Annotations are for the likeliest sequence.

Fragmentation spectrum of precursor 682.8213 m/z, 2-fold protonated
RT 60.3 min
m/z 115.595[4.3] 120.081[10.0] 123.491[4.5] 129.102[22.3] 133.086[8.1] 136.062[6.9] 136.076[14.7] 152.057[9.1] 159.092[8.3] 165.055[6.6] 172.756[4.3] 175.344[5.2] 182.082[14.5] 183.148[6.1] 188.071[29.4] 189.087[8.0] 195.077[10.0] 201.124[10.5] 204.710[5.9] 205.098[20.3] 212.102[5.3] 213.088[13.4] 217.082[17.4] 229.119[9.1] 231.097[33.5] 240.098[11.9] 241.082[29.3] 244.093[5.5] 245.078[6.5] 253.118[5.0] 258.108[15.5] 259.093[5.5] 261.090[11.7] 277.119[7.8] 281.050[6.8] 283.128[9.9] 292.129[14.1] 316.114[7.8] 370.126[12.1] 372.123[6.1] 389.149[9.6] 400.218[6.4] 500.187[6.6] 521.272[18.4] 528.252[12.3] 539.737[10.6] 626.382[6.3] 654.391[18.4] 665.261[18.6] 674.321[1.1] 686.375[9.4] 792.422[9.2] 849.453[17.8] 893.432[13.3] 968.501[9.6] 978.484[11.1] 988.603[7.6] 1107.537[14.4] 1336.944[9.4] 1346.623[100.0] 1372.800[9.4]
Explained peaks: y1+ (205.098) | y2+ (292.129) | y4+ (521.272) | y7+ (792.422) | y8+ (849.453) | y9+ (978.484) | y10+ (1107.537) | b2+ (258.108) | b2-H2O+ (240.098) | b2-NH3+ (241.082) | b3-NH3+ (370.126) | b10-H2O++ (528.252) | int(EEG) (316.114) | W immonium (159.092)
Proposed peptide: QEEEGSALKTSW (0.99)
PTMs: none
Monoisotopic mass: 1363.6256 Da
Precursor mass error: +1.8 ppm
Intensity explained: 27%
Cleavages seen: 7 of 11
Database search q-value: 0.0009
Taxon: Homo sapiens

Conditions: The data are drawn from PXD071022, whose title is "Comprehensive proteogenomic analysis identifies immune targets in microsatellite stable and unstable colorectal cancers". This sample is of Homo sapiens origin. Conditions of this sample: material: primary tumor tissue (large intestine); clinical group: colorectal adenocarcinoma; extract: HLA class I peptides (W6/32 immunoprecipitation). These peptides were analyzed without prior protease digestion. Source instrument: Orbitrap Ascend.